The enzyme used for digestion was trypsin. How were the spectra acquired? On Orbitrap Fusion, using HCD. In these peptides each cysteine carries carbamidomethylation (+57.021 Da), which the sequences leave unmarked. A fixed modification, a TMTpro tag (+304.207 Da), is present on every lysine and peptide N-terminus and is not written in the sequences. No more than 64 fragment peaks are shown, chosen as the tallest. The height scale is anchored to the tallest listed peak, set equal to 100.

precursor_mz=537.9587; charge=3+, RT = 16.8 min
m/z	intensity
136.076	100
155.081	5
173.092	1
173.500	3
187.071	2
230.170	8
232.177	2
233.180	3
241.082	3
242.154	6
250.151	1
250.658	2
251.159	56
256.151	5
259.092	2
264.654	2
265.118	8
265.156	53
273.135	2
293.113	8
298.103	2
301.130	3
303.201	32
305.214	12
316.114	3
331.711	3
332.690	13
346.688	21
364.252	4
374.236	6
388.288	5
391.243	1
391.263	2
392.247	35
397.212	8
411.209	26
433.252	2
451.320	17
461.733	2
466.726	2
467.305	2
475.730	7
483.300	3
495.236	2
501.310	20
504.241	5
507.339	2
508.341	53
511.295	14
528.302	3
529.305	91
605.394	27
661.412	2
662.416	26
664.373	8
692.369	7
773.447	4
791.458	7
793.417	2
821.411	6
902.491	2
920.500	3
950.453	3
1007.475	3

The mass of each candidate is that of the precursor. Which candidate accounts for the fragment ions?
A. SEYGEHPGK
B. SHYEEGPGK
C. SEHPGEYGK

B
Matched ions (b and y): 7 for A, 19 for B and 3 for C.

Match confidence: very strong, 99%
Annotated peaks:
- 136.076: immonium Y
- 155.081: internal GP
- 187.071: internal EG
- 241.082: internal EE-H2O
- 256.151: b2-H2O²⁺
- 259.092: internal EE
- 265.118: internal YE-CO
- 265.156: b2²⁺
- 273.135: internal HY-CO
- 293.113: internal YE
- 298.103: internal EEG-H2O
- 301.130: internal HY
- 303.201: y3²⁺
- 305.214: cleaved tag
- 316.114: internal EEG
- 331.711: y4²⁺
- 346.688: b3²⁺
- 364.252: a1
- 392.247: b1
- 411.209: b4²⁺
- 451.320: y1
- 466.726: b5-H2O²⁺
- 475.730: b5²⁺
- 495.236: b6-H2O²⁺
- 501.310: a2
- 504.241: b6²⁺
- 508.341: y2
- 511.295: b2-H2O
- 529.305: b2
- 605.394: y3
- 662.416: y4
- 664.373: a3
- 692.369: b3
- 773.447: y5-H2O
- 791.458: y5
- 793.417: a4
- 821.411: b4
- 902.491: y6-H2O
- 920.500: y6
- 950.453: b5
- 1007.475: b6